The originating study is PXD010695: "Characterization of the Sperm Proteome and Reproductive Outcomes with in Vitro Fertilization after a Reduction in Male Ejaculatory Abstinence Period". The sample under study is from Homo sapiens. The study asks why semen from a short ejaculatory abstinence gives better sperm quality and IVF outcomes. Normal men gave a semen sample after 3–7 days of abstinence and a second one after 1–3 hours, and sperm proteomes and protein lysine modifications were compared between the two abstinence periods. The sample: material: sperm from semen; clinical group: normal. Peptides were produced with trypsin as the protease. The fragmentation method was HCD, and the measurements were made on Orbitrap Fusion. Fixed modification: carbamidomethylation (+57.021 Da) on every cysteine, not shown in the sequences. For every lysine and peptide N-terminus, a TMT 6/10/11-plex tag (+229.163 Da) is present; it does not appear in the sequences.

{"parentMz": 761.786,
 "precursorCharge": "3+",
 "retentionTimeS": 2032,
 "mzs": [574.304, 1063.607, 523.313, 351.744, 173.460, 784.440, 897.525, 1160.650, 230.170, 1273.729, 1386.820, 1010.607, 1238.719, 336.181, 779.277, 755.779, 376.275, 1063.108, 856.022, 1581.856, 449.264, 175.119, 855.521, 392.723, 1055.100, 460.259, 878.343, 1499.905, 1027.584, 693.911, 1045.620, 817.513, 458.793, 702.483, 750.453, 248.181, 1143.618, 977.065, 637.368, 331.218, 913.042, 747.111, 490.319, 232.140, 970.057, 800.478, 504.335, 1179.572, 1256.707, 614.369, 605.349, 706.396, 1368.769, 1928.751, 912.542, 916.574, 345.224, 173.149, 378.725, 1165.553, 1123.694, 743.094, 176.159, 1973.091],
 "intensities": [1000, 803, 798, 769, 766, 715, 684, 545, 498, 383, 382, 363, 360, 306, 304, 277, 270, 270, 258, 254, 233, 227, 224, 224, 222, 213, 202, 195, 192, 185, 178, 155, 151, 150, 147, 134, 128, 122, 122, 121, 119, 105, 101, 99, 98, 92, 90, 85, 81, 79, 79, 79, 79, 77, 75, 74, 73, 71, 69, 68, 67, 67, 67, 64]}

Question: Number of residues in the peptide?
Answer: 16 residues in total.

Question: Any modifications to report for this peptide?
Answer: Nope.

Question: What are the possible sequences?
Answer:
1. TENPLILIDEVDKIGR | 0.99

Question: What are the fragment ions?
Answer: 175.119 is y1, 230.170 is whole tag, 232.140 is y2, 331.218 is b1, 345.224 is y3, 351.744 is y4^2, 458.793 is y6^2, 460.259 is b2, 523.313 is y7^2, 574.304 is b3, 637.368 is y9^2, 693.911 is y10^2, 702.483 is y4, 750.453 is y11^2, 755.779 is p-H2O^3, 784.440 is b5, 800.478 is y5-NH3, 817.513 is y5, 855.521 is y13^2, 856.022 is y13^2 13C, 897.525 is b6, 912.542 is y14^2, 913.042 is y14^2 13C, 916.574 is y6, 970.057 is b13^2, 977.065 is y15^2, 1010.607 is b7, 1045.620 is y7, 1123.694 is b8, 1143.618 is y8-NH3, 1160.650 is y8, 1238.719 is b9, 1256.707 is y9-NH3, 1273.729 is y9, 1386.820 is y10, 1499.905 is y11, 1581.856 is b12

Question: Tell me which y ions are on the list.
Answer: y1, y2, y3, y4, y5, y6, y7, y8, y9, y10, y11, y13, y14 and y15.

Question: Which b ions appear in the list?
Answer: b1, b2, b3, b5, b6, b7, b8, b9, b12 and b13.